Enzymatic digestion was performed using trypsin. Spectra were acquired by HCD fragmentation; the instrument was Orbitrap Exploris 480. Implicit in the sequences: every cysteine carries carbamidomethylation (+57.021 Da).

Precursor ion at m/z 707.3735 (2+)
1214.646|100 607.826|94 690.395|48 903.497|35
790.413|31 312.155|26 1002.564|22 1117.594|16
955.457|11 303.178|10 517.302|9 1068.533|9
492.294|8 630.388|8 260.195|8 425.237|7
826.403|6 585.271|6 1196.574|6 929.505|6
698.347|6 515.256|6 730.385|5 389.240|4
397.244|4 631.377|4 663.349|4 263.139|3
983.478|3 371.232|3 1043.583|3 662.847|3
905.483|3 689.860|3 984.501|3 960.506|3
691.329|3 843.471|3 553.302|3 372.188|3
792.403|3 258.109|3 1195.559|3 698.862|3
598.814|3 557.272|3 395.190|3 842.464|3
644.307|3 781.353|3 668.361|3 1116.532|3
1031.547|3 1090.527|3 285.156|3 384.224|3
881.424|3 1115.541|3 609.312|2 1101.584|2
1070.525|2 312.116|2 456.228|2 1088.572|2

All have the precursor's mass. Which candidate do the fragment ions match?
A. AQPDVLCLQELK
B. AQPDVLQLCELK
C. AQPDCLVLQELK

Best fit: A

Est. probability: 0.99
Interpreted peaks: 258.109 internal QE, 260.195 y2, 312.155 internal PDV, 371.232 y3-H2O, 389.240 y3, 425.237 internal PDVL, 517.302 y4, 585.271 internal PDVLC, 607.826 y10^2, 630.388 y5, 662.847 y11-H2O^2, 663.349 y11-H2O^2 M+1, 698.862 parent-NH3^2, 790.413 y6, 903.497 y7, 1002.564 y8, 1117.594 y9, 1214.646 y10